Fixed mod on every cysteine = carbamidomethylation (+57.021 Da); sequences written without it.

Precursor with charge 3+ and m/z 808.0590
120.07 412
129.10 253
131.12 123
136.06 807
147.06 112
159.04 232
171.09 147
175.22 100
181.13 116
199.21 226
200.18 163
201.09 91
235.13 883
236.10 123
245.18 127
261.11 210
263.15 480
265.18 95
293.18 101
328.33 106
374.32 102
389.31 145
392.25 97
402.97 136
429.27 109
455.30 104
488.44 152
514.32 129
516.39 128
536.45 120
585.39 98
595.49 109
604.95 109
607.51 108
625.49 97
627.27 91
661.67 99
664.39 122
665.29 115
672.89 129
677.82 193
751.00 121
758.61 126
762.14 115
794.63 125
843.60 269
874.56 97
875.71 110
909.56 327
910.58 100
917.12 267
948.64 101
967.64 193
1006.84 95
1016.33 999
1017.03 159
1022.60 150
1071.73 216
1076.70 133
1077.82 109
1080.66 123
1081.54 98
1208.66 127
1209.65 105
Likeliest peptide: VYEPTFGLSGYWIDEEFKNK [99%]
PTMs: none | Precursor mass error: +0.9 ppm | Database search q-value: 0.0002 | Protein: Flagellar biosynthesis protein FlhA (flhA, P57335) | Observed mass: 2421.155 Da | Order not fixed by the main ion series: V1-Y2, G7-L8, S9-Y11, D14-E16
Annotation:
147.06 y1
261.11 y2
131.12 y2 2+
389.31 y3
536.45 y4
909.56 y7
455.30 y7 2+
1022.60 y8
1208.66 y9
604.95 y9 2+
758.61 y12 2+
843.60 y14 2+
917.12 y15 2+
967.64 y16 2+
1016.33 y17 2+
1080.66 y18 2+
263.15 b2
392.25 b3
1071.73 y18-H2O 2+
374.32 b3-H2O
235.13 a2
245.18 b2-H2O or b4 2+
120.07 imm(F)
136.06 imm(Y)
159.04 imm(W)
910.58 y7 iso1
1209.65 y9 iso1

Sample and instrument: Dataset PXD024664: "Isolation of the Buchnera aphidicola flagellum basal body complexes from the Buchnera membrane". organism=Buchnera aphidicola str. APS (Acyrthosiphon pisum). The sample: strain: APS (symbiont of Acyrthosiphon pisum); material: Buchnera cells isolated from pea aphids; host: Acyrthosiphon pisum line LSR1, 4th instar. Digested with trypsin. Mass spectrometer used: Orbitrap Fusion. Fragment masses are of low resolution, good to about 0.5 m/z.